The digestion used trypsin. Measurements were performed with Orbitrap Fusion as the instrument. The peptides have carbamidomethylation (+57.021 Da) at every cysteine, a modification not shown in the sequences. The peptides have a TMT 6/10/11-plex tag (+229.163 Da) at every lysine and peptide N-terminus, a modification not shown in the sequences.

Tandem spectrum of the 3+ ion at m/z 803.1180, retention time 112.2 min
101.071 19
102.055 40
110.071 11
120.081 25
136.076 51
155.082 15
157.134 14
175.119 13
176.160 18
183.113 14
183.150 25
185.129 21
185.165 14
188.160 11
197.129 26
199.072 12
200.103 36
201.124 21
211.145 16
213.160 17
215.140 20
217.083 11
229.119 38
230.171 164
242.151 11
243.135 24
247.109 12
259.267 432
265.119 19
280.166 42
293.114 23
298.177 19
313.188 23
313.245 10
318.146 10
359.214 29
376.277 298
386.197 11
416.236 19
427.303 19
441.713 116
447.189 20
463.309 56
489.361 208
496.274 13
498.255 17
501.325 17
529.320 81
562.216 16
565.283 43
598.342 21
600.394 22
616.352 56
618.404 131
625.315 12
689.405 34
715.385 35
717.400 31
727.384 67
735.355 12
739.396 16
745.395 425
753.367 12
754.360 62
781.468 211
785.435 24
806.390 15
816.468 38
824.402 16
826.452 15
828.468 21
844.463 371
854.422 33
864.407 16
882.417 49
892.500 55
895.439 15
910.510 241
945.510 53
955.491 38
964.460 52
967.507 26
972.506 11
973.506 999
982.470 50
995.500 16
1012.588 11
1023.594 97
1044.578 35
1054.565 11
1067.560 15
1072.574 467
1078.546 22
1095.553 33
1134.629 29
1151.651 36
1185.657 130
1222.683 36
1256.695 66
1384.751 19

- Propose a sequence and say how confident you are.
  {"EGISEVEVLAQIEYELK": "99%"}

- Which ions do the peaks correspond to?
  Imm-Q at 101.07; Imm-E at 102.06; Imm-Y at 136.08; int(LA-CO) at 157.13; int(IS-H2O) at 183.11; int(LA) at 185.13; int(VL-CO) at 185.17; int(SE-H2O) at 199.07; int(AQ) at 200.10; int(IS) at 201.12; int(VL) at 213.16; int(IE-CO) at 215.14; int(SE) at 217.08; int(EV) at 229.12; tag ion at 230.17; int(QI) at 242.15; int(IE) at 243.14; int(EY-CO) at 265.12; int(EY) at 293.11; int(LAQ) at 313.19; b1 at 359.21; y1 at 376.28; b2 at 416.24; y2 at 489.36; a3 at 501.33; b3 at 529.32; b4-H2O at 598.34; y3-H2O at 600.39; b4 at 616.35; y3 at 618.40; a5 at 717.40; b5-H2O at 727.38; b5 at 745.40; y4 at 781.47; a6 at 816.47; b6-H2O at 826.45; b6 at 844.46; y5-H2O at 892.50; y5 at 910.51; a7 at 945.51; b7-H2O at 955.49; b7 at 973.51; y6 at 1023.59; a8 at 1044.58; b8-H2O at 1054.57; b8 at 1072.57; y7-NH3 at 1134.63; y7 at 1151.65; b9 at 1185.66; y8 at 1222.68; b10 at 1256.70; b11 at 1384.75

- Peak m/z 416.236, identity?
  The peak at m/z 416.236 is b2: the first 2 residues (EG), charge 1+.

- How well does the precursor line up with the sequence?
  theoretical_mz=803.1173; error=+0.9 ppm.